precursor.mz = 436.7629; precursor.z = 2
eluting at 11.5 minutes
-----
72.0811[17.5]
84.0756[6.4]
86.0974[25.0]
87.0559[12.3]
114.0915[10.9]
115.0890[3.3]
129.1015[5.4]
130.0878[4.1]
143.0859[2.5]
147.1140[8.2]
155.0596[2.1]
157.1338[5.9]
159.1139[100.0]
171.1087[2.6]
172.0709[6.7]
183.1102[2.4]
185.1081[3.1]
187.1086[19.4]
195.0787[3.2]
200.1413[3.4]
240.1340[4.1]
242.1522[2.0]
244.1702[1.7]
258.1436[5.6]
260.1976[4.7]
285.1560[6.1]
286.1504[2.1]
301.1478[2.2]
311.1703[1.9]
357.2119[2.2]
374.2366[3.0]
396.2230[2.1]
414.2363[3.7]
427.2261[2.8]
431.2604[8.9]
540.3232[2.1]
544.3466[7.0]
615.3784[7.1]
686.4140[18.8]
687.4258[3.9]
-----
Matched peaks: imm V (72.0811), imm L/I (86.0974), imm N (87.0559), y1-H2O+ (129.1015), y1-NH3+ (130.0878), y1+ (147.1140), a2+ (159.1139), int VA (171.1087), int GN (172.0709), b2+ (187.1086), b3-H2O+ (240.1340), int VAA (242.1522), b3+ (258.1436), y2+ (260.1976), int IGN (285.1560), b4-H2O+ (311.1703), y3-NH3+ (357.2119), y3+ (374.2366), y4-NH3+ (414.2363), y4+ (431.2604), y5+ (544.3466), y6+ (615.3784), y7+ (686.4140), y7+ iso1 (687.4258)
Possible sequences:
1) SVAAIGNLK [99%]
Monoisotopic mass: 871.5127 Da | Precursor mass error: -1.7 ppm | Cleavages seen: 7 of 8 | From protein: Cytochrome b-c1 complex subunit 2, mitochondrial (552671, A0A7M7R8Q3) | Location: 425-433 | Species: Apis mellifera

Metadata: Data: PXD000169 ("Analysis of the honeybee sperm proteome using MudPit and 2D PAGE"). The sample under study is from Apis mellifera. Recorded for this sample: material: sperm; time: adult male, 2-3 weeks after emergence; method: MudPIT, strong cation exchange then C18, Agilent QTOF. Cleaved with trypsin.